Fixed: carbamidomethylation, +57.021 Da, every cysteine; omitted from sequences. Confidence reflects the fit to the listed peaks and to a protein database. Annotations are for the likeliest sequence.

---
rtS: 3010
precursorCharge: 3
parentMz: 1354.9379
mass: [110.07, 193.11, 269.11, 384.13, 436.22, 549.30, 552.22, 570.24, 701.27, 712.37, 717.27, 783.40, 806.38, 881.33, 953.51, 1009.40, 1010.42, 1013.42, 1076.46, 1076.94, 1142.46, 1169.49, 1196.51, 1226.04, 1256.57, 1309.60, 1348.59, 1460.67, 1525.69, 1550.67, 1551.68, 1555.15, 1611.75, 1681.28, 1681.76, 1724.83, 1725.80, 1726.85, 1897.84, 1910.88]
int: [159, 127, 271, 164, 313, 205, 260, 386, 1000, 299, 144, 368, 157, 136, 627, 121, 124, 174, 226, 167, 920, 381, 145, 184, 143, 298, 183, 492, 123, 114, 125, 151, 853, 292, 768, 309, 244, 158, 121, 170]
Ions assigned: y4 (436.22); y5 +I (549.30); y6 +Y (712.37); y7 +A (783.40); y9 +GI (953.51); y15 (1611.75); y15++ (806.38); y16 +L (1724.83); y18 +AD (1910.88); y23++ (1256.57); y27++ (1460.67); y31++ (1681.28); b2 +HM (269.11); b3 +D (384.13); b5 +SV (570.24); b6 +M (701.27); b9 +PSQ (1013.42); b10 +E (1142.46); b14 (1550.67); b19++ (1076.46); b21++ +AD (1169.49); b28++ (1555.15); b5-H2O (552.22); b18-NH3++ (1010.42); p-H2O+++ (1348.59); imm(H) (110.07); b14 iso1 (1551.68); y31++ iso1 (1681.76)
Matches:
1) HMDSVMPSQEPPVDDKNEDADLPSEETDGIAYISSSR isolated at M+1, probability 0.90
Modifications: none
Elemental formula: C168H261N45O68S2
Monoisotopic mass: 4060.7790 Da
Taxon: Homo sapiens
Measured neutral mass: 4061.792 Da (M+1 peak)

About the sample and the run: Organism of origin: Homo sapiens. Digestion was done with trypsin. Ion dissociation was performed by HCD.